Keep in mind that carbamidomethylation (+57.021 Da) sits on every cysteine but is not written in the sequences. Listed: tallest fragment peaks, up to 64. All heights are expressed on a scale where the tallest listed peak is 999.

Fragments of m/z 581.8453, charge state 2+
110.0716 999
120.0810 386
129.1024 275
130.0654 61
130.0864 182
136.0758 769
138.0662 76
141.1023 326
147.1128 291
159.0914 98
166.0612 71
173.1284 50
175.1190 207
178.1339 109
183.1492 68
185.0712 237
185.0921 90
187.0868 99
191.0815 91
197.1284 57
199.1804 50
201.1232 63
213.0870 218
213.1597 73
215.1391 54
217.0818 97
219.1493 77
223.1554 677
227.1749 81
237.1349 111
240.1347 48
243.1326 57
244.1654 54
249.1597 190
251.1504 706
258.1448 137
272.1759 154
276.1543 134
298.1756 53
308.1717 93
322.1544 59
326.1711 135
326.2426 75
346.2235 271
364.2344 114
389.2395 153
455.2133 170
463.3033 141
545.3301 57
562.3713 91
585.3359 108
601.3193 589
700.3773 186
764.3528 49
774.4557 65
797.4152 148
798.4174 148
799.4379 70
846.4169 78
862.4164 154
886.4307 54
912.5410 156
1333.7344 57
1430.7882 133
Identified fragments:
147.11,y1
276.15,y2
389.24,y3
601.32,y5
912.54,y8
251.15,b2
364.23,b3
463.30,b4
562.37,b5
774.46,b7
129.10,y1-18
130.09,y1-17
258.14,y2-18
346.22,b3-18
223.16,a2
185.09,int(PD-28)
197.13,int(VP)
199.18,int(LL-28)
213.09,int(PD)
213.16,int(LV)
215.14,int(LE-28)
227.17,int(LL)
243.13,int(LE)
326.17,int(PDL)
326.24,int(LLV)
455.21,int(PDLE)
110.07,H immonium
Proposed peptide: HLLVVPDLEK
Chance of being right: 99%
Precursor error: +0.2 ppm | Share of listed intensity explained: 55% | Bonds covered: 7 of 9 | Observed mass: 1161.676 Da | Residues whose order the peaks leave open: H1-L2, P6-D7

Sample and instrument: Species in the dataset: Spodoptera frugiperda and Trichoplusia ni. Conditions of this sample: strain: Sf21; material: cells; extract: tryptic peptides, high pH reversed-phase prefractionated; method: MaxQuant Andromeda peak list, HCD FTMS. Protease for the digest: trypsin. The peak lists were processed by MaxQuant, which moves fragments of known charge to their 1+ m/z.